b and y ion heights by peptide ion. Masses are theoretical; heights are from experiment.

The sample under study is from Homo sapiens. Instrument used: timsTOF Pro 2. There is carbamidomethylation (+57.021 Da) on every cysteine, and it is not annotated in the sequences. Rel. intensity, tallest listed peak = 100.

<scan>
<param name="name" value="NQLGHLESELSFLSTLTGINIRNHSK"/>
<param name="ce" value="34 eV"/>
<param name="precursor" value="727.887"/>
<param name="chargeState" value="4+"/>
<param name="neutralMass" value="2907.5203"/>
<productMz>243.1088 396.7036 485.2467 504.7409 519.7938 550.2732 561.2829 570.3176 604.7990 626.8597 641.3478 663.3573 677.3835 720.8995 777.4415 850.9758 868.4748 879.4319 894.4918 981.5588 1008.4745 1015.5551 1021.0337 1121.5586 1139.6279 1208.5906 1440.7917 1468.7430</productMz>
<intensity>65 48 37 92 38 47 100 79 60 19 30 48 59 65 97 4 36 48 33 42 35 52 27 27 33 43 31 30</intensity>
<label>"b2" "b7²⁺" "y4" "b9²⁺" "y9²⁺" "b5" "b10²⁺" "y10²⁺" "b11²⁺" "y11²⁺" "y5" "b6" "y12²⁺" "y13²⁺" "y14²⁺" "y15²⁺" "y7" "b8" "y16²⁺" "y8" "b9" "y18²⁺" "b19²⁺" "b10" "y10" "b11" "y13" "b13"</label>
</scan>

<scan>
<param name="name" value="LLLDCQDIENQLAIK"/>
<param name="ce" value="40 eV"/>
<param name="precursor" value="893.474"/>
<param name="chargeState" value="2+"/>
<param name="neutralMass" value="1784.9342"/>
<productMz>227.1754 331.2340 340.2595 444.3181 455.2864 572.3766 615.3171 686.4196 743.3756 815.4622 858.4026 928.5462 971.4866 1043.5731 1100.5293 1171.6317 1331.6624 1446.6893 1455.7148</productMz>
<intensity>64 56 39 69 60 26 65 100 19 49 50 53 47 41 50 41 14 54 6</intensity>
<label>"b2" "y3" "b3" "y4" "b4" "y5" "b5" "y6" "b6" "y7" "b7" "y8" "b8" "y9" "b9" "y10" "y11" "y12" "b12"</label>
</scan>

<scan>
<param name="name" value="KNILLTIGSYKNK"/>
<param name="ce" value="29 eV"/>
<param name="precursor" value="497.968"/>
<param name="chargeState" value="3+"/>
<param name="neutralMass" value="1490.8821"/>
<productMz>261.1557 320.1767 342.2262 348.6874 356.2292 389.2507 405.2294 455.7533 469.3133 512.2953 552.3140 552.3266 568.8373 582.3973 616.3741 639.3461 682.4008 683.4450 696.3675 796.5291 809.4516 910.4993 1023.5833 1136.6674</productMz>
<intensity>31 69 28 50 49 63 21 41 94 32 40 19 43 78 26 26 40 68 100 33 30 42 25 21</intensity>
<label>"y2" "y5²⁺" "b6²⁺" "y6²⁺" "b3" "y3" "y7²⁺" "y8²⁺" "b4" "y9²⁺" "y4" "b10²⁺" "y10²⁺" "b5" "b11²⁺" "y5" "y12²⁺" "b6" "y6" "b7" "y7" "y8" "y9" "y10"</label>
</scan>

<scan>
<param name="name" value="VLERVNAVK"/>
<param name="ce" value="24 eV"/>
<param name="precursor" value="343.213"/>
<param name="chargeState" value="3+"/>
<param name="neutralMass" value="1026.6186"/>
<productMz>246.1812 317.2183 343.7190 356.2110 408.2403 441.2638 464.7823 498.3035 711.4148 782.4519</productMz>
<intensity>65 32 100 87 58 88 78 45 41 88</intensity>
<label>"y2" "y3" "y6²⁺" "b6²⁺" "y7²⁺" "b8²⁺" "y8²⁺" "b4" "b6" "b7"</label>
</scan>

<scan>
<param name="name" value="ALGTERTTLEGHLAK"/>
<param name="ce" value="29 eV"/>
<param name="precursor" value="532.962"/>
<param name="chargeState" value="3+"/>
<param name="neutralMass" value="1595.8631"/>
<productMz>242.1499 327.6821 331.2340 468.2929 525.3143 563.3224 627.8437 628.3413 633.8255 654.3569 678.3675 690.3675 706.8782 725.8860 729.3890 763.4203 767.4410 830.4366 943.5208 969.5364 1072.5634 1129.5848</productMz>
<intensity>4 7 5 4 6 7 6 9 6 6 8 6 100 6 4 6 4 6 4 1 4 4</intensity>
<label>"b3" "y6²⁺" "y3" "y4" "y5" "y10²⁺" "y11²⁺" "b6" "b12²⁺" "y6" "y12²⁺" "b13²⁺" "y13²⁺" "b14²⁺" "b7" "y14²⁺" "y7" "b8" "b9" "y9" "b10" "b11"</label>
</scan>

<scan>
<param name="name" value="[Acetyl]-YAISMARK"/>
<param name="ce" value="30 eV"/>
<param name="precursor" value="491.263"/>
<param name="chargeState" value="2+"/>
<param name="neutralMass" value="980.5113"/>
<productMz>374.2510 505.2915 592.3235 705.4076 776.4447 835.4131</productMz>
<intensity>53 44 69 94 64 100</intensity>
<label>"y3" "y4" "y5" "y6" "y7" "b7"</label>
</scan>